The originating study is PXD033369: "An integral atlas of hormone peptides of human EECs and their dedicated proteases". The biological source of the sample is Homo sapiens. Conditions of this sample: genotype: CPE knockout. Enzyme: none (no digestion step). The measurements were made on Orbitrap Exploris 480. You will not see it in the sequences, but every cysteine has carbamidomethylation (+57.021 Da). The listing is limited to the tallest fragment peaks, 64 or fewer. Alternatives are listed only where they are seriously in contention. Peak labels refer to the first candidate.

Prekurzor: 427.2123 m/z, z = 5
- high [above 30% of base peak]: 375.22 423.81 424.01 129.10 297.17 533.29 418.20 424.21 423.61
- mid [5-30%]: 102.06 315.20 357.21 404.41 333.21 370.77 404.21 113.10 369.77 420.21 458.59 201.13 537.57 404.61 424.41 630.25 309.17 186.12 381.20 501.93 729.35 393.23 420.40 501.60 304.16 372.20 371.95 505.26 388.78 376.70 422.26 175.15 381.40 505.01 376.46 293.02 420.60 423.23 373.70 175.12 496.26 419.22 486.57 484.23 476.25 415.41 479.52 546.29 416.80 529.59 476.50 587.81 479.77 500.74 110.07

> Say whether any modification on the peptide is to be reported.
No reportable modification.

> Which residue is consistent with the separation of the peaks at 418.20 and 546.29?
Difference 128.09, in line with lysine (K) (residue mass 128.09).

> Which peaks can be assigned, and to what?
m/z 175.12: y1 +R
m/z 304.16: y2 +E
m/z 418.20: y3 +N
m/z 546.29: y4 +K
m/z 373.70: y6++ +AE
m/z 458.59: y11+++
m/z 501.60: y12+++ +E
m/z 381.20: y15^5 +RNE
m/z 404.21: y16^5 +D
m/z 630.25: b5
m/z 729.35: b12++
m/z 486.57: b12+++
m/z 529.59: b13+++ +E
m/z 423.61: p-H2O^5
m/z 423.81: p-NH3^5
m/z 102.06: imm E
m/z 381.40: y15^5 13C
m/z 404.41: y16^5 13C
m/z 404.61: y16^5 13C2
m/z 424.01: p-NH3^5 13C
m/z 424.21: p-NH3^5 13C2
m/z 424.41: p-NH3^5 13C3
m/z 501.93: y12+++ 13C

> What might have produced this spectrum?
DDRNEEKRITEAEKNER
Certainty: 0.99